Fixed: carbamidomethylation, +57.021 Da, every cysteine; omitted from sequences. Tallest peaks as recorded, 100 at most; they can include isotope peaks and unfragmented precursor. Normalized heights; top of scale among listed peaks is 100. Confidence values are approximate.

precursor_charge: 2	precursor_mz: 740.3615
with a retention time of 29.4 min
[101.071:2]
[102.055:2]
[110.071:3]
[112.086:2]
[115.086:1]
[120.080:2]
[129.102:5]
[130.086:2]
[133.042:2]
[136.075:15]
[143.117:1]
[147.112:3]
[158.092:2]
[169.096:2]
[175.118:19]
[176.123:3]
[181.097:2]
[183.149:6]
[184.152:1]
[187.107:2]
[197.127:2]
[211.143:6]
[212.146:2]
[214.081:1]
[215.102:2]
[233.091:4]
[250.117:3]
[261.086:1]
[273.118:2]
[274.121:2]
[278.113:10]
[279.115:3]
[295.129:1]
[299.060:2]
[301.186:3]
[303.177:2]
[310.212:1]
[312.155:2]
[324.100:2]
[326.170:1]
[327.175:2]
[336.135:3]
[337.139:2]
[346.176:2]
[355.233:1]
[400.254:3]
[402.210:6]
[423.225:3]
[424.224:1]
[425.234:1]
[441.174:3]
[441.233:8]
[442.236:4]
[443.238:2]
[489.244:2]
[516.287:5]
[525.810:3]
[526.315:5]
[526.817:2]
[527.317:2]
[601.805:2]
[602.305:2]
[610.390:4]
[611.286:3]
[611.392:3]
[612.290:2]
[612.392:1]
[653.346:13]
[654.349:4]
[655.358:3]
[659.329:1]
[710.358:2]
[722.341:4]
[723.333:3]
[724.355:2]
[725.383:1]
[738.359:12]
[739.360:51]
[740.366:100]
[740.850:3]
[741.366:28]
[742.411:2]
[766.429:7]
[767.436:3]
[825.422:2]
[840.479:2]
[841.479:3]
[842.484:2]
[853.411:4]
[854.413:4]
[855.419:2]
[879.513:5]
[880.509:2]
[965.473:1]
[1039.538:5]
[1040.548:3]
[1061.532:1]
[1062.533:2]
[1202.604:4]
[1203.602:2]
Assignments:
175.118,y1 +R
303.177,y2 +Q
516.287,y4 +NV
653.346,y5 +H
327.175,y5++
766.429,y6 +I
879.513,y7 +L
1039.538,y8 +C
1202.604,y9 +Y
601.805,y9++
278.113,b2 +YN
441.174,b3 +Y
158.092,y1-NH3
261.086,b2-NH3
250.117,a2
101.071,immonium Q
110.071,immonium H
112.086,immonium R-NH3
133.042,immonium C(cam)
136.075,immonium Y
176.123,y1 isotope
279.115,b2 isotope
602.305,y9++ isotope
654.349,y5 isotope
655.358,y5 2nd isotope
767.436,y6 isotope
880.509,y7 isotope
1040.548,y8 isotope
1203.602,y9 isotope
First choice: YNYCLIHNVQR (confident, 99%)
Modified residues: only the fixed ones
Theoretical neutral mass: 1478.7089 Da
Error: -0.3 ppm
Backbone bonds with an ion: 8 of 10
Measured neutral mass: 1478.708 Da
Stretches of unproven order: Y1-N2, N8-V9

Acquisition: The sample was taken from Homo sapiens. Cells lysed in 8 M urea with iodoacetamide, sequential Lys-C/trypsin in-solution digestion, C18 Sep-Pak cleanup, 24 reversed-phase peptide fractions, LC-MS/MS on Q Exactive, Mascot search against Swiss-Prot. Experimental condition: run type: fraction series; strain: MHCC97H; material: cells; health: hepatocellular carcinoma; method: Q Exactive, data-dependent LC-MS/MS. Ions fragmented via HCD.